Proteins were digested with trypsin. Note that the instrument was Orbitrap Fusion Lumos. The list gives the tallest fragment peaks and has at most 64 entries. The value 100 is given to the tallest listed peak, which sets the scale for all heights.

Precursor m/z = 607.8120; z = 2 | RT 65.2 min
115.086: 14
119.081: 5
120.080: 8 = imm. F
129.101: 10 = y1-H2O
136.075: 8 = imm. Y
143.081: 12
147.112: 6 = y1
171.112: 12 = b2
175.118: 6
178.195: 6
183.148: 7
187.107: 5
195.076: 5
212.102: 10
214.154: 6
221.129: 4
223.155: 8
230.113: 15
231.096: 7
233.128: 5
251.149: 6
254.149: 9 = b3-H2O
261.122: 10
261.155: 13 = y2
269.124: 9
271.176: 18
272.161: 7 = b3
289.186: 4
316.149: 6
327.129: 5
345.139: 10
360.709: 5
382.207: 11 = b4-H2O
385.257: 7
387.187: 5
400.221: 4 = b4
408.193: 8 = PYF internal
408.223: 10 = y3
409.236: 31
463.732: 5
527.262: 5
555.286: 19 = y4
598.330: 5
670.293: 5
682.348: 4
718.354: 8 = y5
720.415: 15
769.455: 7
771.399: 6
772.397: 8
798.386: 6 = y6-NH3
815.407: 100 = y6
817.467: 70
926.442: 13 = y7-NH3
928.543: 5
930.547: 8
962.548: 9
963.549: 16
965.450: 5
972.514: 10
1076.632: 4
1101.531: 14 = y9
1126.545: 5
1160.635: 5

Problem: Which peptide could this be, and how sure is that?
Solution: LGTQPYFFNK, probability 0.99
Probably co-isolated: AASDIAMTELPPTHPIR, 3+, precursor 607.32. Ions: b2 (143.081), y1 (175.118), b3 (230.113), b4 (345.139), y3 (385.257), y6 (720.415), y7 (817.467), y8 (930.547), y10 (1160.635)